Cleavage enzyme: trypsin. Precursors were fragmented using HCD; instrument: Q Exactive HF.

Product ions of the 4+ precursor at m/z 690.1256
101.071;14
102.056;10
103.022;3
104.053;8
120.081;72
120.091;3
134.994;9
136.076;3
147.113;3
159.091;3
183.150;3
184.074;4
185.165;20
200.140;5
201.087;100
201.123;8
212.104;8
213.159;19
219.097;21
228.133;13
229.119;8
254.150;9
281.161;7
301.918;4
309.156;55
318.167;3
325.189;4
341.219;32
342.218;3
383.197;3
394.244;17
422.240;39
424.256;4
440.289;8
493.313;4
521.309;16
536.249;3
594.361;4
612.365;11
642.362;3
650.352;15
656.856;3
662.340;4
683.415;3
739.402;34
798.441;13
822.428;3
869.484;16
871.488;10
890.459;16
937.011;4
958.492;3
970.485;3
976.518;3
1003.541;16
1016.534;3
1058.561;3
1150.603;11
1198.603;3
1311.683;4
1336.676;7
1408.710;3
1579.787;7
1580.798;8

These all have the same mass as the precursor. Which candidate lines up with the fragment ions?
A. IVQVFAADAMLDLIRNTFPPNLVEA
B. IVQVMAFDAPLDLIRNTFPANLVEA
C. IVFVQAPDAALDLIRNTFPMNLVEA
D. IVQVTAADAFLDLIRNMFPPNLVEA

The answer is D.

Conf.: 99%
Annotation:
219.10,y2
318.17,y3
739.40,y7
213.16,b2
341.22,b3
440.29,b4
612.37,b6
683.42,b7
798.44,b8
869.48,b9
1016.53,b10
1058.56,b19++
201.09,y2-H2O
1150.60,y21-H2O++
594.36,b6-H2O
185.17,a2
200.14,int. VQ-CO
201.12,int. VT
212.10,int. PN
228.13,int. VQ
229.12,int. LD
309.16,int. PPN
325.19,int. PNL
422.24,int. PPNL
424.26,int. PNLV
521.31,int. PPNLV
650.35,int. PPNLVE
101.07,immonium Q
102.06,immonium E
104.05,immonium M
120.08,immonium F